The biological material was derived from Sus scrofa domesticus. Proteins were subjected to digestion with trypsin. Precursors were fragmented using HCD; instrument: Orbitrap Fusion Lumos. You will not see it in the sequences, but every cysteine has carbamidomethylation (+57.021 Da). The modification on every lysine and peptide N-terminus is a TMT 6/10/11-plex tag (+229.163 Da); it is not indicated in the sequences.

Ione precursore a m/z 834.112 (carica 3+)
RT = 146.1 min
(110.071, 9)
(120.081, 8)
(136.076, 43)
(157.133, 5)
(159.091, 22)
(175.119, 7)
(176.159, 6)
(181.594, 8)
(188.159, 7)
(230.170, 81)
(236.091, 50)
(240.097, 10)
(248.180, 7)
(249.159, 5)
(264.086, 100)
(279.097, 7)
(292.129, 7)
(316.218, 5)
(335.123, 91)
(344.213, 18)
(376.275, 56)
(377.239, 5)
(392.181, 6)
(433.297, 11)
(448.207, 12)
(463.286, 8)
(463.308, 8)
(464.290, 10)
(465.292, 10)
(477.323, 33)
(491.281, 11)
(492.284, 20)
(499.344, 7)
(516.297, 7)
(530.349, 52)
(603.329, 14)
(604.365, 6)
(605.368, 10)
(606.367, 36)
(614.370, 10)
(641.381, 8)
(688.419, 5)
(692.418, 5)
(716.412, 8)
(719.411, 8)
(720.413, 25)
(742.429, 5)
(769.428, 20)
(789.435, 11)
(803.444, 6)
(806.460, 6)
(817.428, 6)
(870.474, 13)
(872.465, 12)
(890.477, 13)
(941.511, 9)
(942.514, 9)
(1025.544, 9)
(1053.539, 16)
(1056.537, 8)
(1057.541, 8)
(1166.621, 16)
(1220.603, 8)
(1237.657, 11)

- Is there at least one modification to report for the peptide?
  None to report.

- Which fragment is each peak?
  136.08 imm. Y
159.09 imm. W
230.17 whole tag
376.28 y(1)
433.30 y(2)
516.30 b(3)
530.35 y(3)
603.33 b(4)
641.38 y(4)-NH3
688.42 a(5)
716.41 b(5)
803.44 b(6)
872.47 b(7)-H2O
890.48 b(7)
1025.54 a(8)
1053.54 b(8)
1166.62 b(9)
1237.66 b(10)

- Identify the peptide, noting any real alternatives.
  * ASQSISSYLAWYQQQPGK (confident, 99%)

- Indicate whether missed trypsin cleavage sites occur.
  Missed sites: 0.